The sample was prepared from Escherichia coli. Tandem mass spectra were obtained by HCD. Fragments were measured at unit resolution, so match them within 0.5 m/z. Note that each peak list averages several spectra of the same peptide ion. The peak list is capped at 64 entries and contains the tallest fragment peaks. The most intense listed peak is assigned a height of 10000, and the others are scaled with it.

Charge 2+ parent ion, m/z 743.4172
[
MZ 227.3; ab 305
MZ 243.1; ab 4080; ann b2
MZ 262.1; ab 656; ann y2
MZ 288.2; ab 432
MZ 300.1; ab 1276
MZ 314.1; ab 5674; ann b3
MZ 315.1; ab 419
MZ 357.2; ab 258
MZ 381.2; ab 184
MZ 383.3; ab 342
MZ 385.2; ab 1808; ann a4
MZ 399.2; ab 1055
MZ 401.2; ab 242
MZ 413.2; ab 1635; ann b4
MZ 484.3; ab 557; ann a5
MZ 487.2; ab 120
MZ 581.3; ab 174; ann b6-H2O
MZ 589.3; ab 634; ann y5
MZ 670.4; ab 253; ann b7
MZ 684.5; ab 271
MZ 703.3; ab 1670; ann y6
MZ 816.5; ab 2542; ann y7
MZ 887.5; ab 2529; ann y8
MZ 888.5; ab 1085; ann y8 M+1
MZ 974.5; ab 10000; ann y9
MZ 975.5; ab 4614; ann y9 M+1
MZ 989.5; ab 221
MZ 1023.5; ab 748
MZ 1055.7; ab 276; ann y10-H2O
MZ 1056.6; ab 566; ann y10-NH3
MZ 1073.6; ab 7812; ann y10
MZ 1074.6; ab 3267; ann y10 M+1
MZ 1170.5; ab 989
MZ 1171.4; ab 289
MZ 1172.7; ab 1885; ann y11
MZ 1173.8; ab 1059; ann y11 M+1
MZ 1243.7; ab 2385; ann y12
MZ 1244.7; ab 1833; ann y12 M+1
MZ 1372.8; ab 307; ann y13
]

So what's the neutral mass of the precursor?
Result 1484.820 Da; calc: (m/z − 1.00728) × 2.

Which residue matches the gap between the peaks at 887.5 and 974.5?
Gap: 87.0 | Match: serine (S) | Residue mass: 87.0

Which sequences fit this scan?
IEAVVSALNDLVSR
Match confidence: 99%